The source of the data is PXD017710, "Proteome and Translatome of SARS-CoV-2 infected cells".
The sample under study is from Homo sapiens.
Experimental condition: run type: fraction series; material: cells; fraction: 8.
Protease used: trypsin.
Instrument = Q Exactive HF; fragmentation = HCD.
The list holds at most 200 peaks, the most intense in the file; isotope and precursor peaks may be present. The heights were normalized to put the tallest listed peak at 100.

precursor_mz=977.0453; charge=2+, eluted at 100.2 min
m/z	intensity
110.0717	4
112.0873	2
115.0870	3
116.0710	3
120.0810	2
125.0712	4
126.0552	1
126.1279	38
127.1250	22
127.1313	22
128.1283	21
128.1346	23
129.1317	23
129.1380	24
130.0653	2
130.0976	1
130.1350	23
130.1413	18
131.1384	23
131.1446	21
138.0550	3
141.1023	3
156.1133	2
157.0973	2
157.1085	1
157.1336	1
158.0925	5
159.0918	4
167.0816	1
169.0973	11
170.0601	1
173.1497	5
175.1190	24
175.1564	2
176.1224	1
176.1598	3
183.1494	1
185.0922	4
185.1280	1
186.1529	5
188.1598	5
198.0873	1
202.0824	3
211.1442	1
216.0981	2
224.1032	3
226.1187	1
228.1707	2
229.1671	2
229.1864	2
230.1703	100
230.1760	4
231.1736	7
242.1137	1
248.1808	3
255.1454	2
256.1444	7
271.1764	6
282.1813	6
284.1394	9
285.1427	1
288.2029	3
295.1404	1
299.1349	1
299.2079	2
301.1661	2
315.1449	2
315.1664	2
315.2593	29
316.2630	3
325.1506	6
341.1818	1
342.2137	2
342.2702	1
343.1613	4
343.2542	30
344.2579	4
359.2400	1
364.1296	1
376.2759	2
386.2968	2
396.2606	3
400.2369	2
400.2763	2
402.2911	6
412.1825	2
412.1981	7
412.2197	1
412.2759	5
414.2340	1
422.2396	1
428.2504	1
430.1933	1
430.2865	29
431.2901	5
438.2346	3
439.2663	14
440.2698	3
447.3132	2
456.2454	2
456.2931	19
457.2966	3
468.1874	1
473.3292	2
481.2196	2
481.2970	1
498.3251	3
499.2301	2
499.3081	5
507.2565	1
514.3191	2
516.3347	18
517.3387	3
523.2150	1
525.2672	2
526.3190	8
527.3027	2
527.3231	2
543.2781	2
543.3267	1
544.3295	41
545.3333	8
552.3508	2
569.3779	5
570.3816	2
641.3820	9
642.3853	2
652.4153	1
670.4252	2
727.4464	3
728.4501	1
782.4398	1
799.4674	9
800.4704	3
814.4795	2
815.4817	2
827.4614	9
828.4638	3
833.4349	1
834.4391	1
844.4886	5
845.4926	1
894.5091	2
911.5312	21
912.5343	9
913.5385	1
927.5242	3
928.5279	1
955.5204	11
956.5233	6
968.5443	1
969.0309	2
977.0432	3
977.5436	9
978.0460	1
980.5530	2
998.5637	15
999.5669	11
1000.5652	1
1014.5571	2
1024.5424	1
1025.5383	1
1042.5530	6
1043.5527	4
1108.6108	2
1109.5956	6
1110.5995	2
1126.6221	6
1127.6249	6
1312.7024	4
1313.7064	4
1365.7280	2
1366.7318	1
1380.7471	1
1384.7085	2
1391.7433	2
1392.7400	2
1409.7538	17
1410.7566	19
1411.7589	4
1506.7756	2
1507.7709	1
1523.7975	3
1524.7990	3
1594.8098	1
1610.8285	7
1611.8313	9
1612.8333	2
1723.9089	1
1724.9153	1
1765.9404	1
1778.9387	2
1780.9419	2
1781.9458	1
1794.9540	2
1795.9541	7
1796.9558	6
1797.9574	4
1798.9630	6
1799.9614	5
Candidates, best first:
#1 [+229.1629]-ISNPWQSPSGTLPALR 99%
Chemical formula: C85[13C]4H142N23[15N]O25
Explained intensity: 83%
Protein match: Metaxin-1 (MTX1, Q13505)
Protein's organism: Homo sapiens
Order not fixed by the main ion series: none
Peak labels:
immonium R-NH3 112.09
tag reporter 126.13
tag reporter 127.13
tag reporter 127.13
tag reporter 128.13
tag reporter 128.13
tag reporter 129.13
tag reporter 129.14
tag reporter 130.14
tag reporter 130.14
tag reporter 131.14
tag reporter 131.14
int PA-CO 141.10
int SP-CO 157.10
y1-H2O 157.11
int AL-CO 157.13
y1-NH3 158.09
immonium W 159.09
int SP-H2O 167.08
int PA 169.10
y1 175.12
y1 iso1 176.12
int LP-CO 183.15
int SP 185.09
int AL 185.13
int QS-H2O 198.09
int SN 202.08
int LP 211.14
int QS 216.10
int PSG-H2O 224.10
tag ion 230.17
tag ion iso1 231.17
int PSG 242.11
int PW-CO 256.14
y2-NH3 271.18
int LPA 282.18
int PW 284.14
int PW iso1 285.14
y2 288.20
int SNP 299.13
int WQ 315.14
a1 315.26
a1 iso1 316.26
y3-NH3 342.21
int PSGT 343.16
b1 343.25
b1 iso1 344.26
y3 359.24
a2 402.29
int PWQ 412.20
b2-H2O 412.28
b2 430.29
b2 iso1 431.29
y4-NH3 439.27
y4-NH3 iso1 440.27
int PSGTL 456.25
y4 456.29
y4 iso1 457.30
int PWQS 499.23
a3 516.33
a3 iso1 517.34
b3-H2O 526.32
b3-NH3 527.30
b3-H2O iso1 527.32
b3 544.33
b3 iso1 545.33
y5-NH3 552.35
y5 569.38
y5 iso1 570.38
b4 641.38
b4 iso1 642.39
y6-H2O 652.42
y6 670.43
y7 727.45
y7 iso1 728.45
a5 799.47
a5 iso1 800.47
y8 814.48
y8 iso1 815.48
b5 827.46
b5 iso1 828.46
y9-NH3 894.51
y9 911.53
y9 iso1 912.53
y9 iso2 913.54
a6 927.52
a6 iso1 928.53
b6 955.52
b6 iso1 956.52
precursor++ 977.04
y10-H2O 980.55
y10 998.56
y10 iso1 999.57
y10 iso2 1000.57
a7 1014.56
b7-H2O 1024.54
b7-H2O iso1 1025.54
b7 1042.55
b7 iso1 1043.55
y11-H2O 1108.61
y11-NH3 1109.60
y11-NH3 iso1 1110.60
y11 1126.62
y11 iso1 1127.62
y12 1312.70
y12 iso1 1313.71
b11 1384.71
y13-H2O 1391.74
y13-NH3 1392.74
y13 1409.75
y13 iso1 1410.76
y13 iso2 1411.76
y14-NH3 1506.78
y14-NH3 iso1 1507.77
y14 1523.80
y14 iso1 1524.80
y15 1610.83
y15 iso1 1611.83
y15 iso2 1612.83